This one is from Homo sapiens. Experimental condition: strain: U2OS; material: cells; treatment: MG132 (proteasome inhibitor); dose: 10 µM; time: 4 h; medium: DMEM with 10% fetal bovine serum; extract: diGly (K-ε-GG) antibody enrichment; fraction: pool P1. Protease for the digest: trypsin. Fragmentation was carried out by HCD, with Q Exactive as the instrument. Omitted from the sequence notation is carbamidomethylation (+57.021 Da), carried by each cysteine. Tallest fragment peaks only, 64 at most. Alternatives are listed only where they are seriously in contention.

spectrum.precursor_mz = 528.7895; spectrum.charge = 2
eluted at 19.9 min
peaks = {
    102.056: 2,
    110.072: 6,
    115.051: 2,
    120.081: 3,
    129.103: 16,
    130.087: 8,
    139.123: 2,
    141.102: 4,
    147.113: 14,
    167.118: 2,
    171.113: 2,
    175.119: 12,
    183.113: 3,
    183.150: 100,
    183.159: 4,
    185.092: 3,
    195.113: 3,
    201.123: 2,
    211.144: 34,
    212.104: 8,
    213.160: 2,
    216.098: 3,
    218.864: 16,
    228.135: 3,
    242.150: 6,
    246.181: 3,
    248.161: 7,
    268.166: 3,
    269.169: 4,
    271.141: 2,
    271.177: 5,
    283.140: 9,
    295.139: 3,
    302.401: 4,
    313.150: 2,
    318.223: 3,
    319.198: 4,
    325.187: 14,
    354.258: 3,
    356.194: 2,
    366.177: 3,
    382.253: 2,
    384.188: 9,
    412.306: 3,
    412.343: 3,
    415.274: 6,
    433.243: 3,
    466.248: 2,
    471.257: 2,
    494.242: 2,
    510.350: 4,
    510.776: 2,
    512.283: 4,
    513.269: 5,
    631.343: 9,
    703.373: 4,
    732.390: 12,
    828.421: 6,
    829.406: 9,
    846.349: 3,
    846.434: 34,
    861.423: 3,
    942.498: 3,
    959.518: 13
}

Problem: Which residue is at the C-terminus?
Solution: Lysine, K.

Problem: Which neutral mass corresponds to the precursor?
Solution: Result 1055.564 Da; calc: (m/z − 1.00728) × 2.

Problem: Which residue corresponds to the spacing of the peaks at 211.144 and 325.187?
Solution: Between the peaks lies a gap of 114.043, matching asparagine (N), for which the residue mass is 114.043.

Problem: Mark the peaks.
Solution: 147.113: y1 | 248.161: y2 | 319.198: y3 | 433.243: y4 | 631.343: y6 | 732.390: y7 | 846.434: y8 | 959.518: y9 | 211.144: b2 | 325.187: b3 | 129.103: y1-H2O | 130.087: y1-NH3 | 512.283: y5-H2O | 513.269: y5-NH3 | 828.421: y8-H2O | 829.406: y8-NH3 | 942.498: y9-NH3 | 471.257: y9-H2O 2+ | 183.150: a2 | 212.104: int. PN | 216.098: int. NT | 228.135: int. LN | 283.140: int. PNA | 295.139: int. TPN-H2O | 313.150: int. TPN | 384.188: int. TPNA

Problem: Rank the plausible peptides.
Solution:
- PLNTTPNATK: confident, 99%

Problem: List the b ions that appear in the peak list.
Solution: b2 and b3.